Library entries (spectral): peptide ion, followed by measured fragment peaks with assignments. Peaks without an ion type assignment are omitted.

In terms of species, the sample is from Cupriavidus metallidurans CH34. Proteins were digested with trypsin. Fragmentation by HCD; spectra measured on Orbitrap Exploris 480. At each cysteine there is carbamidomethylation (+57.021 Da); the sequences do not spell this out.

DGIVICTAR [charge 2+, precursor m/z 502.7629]
• 133.043 30% "C(cam) immonium"
• 158.092 18% "y1-17"
• 173.056 11% "b2"
• 175.119 80% "y1"
• 258.143 16% "a3"
• 286.140 44% "b3"
• 373.190 13% "internal VIC"
• 507.234 49% "y4"
• 620.318 81% "y5"
• 719.385 100% "y6"
Est. probability: 0.99

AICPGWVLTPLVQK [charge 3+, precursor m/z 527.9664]
• 157.133 85% "a2"
• 159.091 45% "W immonium"
• 185.128 30% "b2"
• 257.161 21% "y2-18"
• 258.143 34% "y2-17"
• 275.170 32% "y2"
• 292.692 29% "y5^2+"
• 341.160 39% "internal PGW"
• 345.159 22% "b3"
• 374.240 35% "y3"
• 440.227 18% "internal PGWV"
• 584.378 100% "y5"
• 685.309 19% "b6"
• 784.385 24% "b7"
Est. probability: 0.99

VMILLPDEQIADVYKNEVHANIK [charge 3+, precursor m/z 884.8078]
• 199.180 28% "internal IL-28"
• 203.121 85% "a2"
• 213.087 42% "internal PD"
• 227.174 42% "internal IL"
• 231.116 100% "b2"
• 342.130 29% "internal PDE"
• 344.200 87% "b3"
• 358.215 23% "internal MIL"
• 445.276 20% "y4"
• 457.286 31% "b4"
• 470.187 60% "internal PDEQ"
• 582.337 26% "y5"
• 583.276 24% "internal PDEQI"
• 1033.519 18% "y18-17^2+"
• 1039.543 16% "b9"
• 1042.033 90% "y18^2+"
• 1052.586 15% "y9"
• 1098.575 26% "y19^2+"
• 1215.639 24% "y10"
• 1314.736 16% "y11"
• 1429.743 25% "y12"
• 1500.785 32% "y13"
Est. probability: 0.99

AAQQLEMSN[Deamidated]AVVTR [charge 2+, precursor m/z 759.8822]
• 175.119 46% "y1"
• 242.148 15% "internal QL"
• 257.125 29% "internal QQ"
• 271.140 29% "b3"
• 276.166 11% "y2"
• 328.160 12% "internal AQQ"
• 375.235 21% "y3"
• 399.199 26% "b4"
• 545.342 100% "y5"
• 643.341 12% "y6-17"
• 660.368 52% "y6"
• 679.843 18% "y12-18^2+"
• 747.401 68% "y7"
• 878.442 75% "y8"
• 989.466 16% "y9-18"
• 1007.482 94% "y9"
• 1120.561 78% "y10"
• 1231.594 14% "y11-17"
• 1248.629 28% "y11"
Est. probability: 0.99